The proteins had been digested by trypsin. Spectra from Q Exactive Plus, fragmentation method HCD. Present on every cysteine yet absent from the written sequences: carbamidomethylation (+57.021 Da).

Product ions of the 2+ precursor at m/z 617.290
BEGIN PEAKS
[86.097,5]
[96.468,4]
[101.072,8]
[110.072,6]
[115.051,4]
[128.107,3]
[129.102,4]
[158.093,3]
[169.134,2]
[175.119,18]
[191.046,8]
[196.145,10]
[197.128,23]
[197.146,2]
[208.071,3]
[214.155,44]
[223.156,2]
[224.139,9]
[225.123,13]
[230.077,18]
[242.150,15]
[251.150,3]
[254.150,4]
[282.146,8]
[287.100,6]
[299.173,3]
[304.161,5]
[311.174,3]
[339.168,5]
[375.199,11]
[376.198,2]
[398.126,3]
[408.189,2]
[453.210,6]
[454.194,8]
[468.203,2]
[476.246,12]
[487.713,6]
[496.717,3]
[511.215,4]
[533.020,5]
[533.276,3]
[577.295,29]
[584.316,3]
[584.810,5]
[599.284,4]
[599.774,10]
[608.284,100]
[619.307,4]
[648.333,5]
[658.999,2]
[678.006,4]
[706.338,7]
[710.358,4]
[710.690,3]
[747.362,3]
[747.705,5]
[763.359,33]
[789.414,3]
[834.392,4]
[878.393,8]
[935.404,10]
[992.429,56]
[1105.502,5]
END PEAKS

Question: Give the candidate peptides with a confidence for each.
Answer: QLGGDGETTAER
Estimated confidence: 0.99

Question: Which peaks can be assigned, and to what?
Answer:
Imm-L/I 86.097
a1 101.072
int(GG) 115.051
y1-NH3 158.093
y1 175.119
a2 214.155
b2-H2O 224.139
b2-NH3 225.123
int(GGD) 230.077
b2 242.150
b3-NH3 282.146
int(GGDG) 287.100
b3 299.173
y2 304.161
b4-NH3 339.168
y3 375.199
b5-H2O 453.210
b5-NH3 454.194
y9++ 468.203
y4 476.246
y10-H2O++ 487.713
y10++ 496.717
b6-NH3 511.215
y5 577.295
precursor-H2O++ 608.284
y6 706.338
y7 763.359
y8 878.393
y9 935.404
y10 992.429
y11 1105.502

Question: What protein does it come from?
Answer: Lam-3 (WBGene00109058, A0A2A6BM23, Pristionchus pacificus), residues 1877 to 1888.

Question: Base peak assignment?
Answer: The peak at m/z 608.284 is precursor-H2O++: the whole peptide after loss of water.